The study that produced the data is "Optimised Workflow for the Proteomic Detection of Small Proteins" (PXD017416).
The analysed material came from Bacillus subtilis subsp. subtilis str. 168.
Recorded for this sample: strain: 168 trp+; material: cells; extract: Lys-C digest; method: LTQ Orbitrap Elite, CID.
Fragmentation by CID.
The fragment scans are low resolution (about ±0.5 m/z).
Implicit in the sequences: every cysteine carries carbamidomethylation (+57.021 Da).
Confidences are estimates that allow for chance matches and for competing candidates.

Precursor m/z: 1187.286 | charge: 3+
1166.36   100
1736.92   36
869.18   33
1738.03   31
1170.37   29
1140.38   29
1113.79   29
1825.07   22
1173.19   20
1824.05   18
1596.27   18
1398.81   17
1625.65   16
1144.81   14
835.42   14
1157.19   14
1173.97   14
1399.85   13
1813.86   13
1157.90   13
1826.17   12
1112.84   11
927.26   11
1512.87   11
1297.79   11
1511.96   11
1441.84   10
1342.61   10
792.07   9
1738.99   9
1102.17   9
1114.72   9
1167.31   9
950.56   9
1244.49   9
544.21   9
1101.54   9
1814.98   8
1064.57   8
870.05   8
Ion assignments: 835.42 = y7, 869.18 = y15^2, 950.56 = y8, 1064.57 = y30^3, 1113.79 = y9, 1114.72 = y9 M+1, 1140.38 = y33^3, 1297.79 = y11, 1398.81 = y12, 1399.85 = y12 M+1, 1511.96 = b15 or y13, 1596.27 = y30^2, 1736.92 = y15, 1738.03 = y15 M+1, 1824.05 = b19, 1825.07 = b19 M+1
Peptide: [Carbamyl]-VGIGPGSICTTRVVAGVGVPQITAIYDCATEARK (prob. 30%)